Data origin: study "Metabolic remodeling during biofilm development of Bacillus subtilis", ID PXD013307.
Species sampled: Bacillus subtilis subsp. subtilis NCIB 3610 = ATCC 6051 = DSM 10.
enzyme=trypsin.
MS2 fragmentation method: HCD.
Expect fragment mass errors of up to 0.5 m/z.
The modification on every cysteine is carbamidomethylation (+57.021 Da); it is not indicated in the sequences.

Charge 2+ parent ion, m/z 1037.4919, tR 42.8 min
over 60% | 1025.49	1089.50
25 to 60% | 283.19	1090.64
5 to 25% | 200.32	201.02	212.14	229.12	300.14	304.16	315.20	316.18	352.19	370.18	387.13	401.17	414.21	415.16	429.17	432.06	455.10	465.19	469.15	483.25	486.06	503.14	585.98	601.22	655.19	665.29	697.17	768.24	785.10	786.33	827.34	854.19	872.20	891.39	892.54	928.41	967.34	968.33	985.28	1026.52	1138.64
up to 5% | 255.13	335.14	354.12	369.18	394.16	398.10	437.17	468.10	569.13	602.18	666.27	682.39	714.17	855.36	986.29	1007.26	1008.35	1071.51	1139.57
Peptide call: AQMGDPNASIPTPEPVFM(ox)R
Certainty: near certain, 99%
Chemical formula: C89H140N24O29S2
Calculated monoisotopic mass: 2072.9659 Da
Explained intensity: 37%
Cleavages seen: 6 of 18
Protein: Urease subunit alpha (ureC, P77837)
Organism: Bacillus subtilis
Precursor neutral mass: 2072.969 Da
Order not shown by the fragments: A1-D5, P6-N7, A8-I10, P11-T12, P13-E14, P15-V16, F17-R19
Explained peaks: {"1089.50": "y9", "1090.64": "y9 M+1", "665.29": "y5", "891.39": "y7", "370.18": "b4-18", "503.14": "b5", "892.54": "y7 M+1", "304.16": "y2-18", "768.24": "b8-17", "469.15": "y3", "985.28": "b10", "968.33": "b10-17", "967.34": "b10-18", "697.17": "b7-17", "486.06": "b5-17", "1071.51": "y9-18", "714.17": "b7", "666.27": "y5 M+1", "986.29": "b10 M+1"}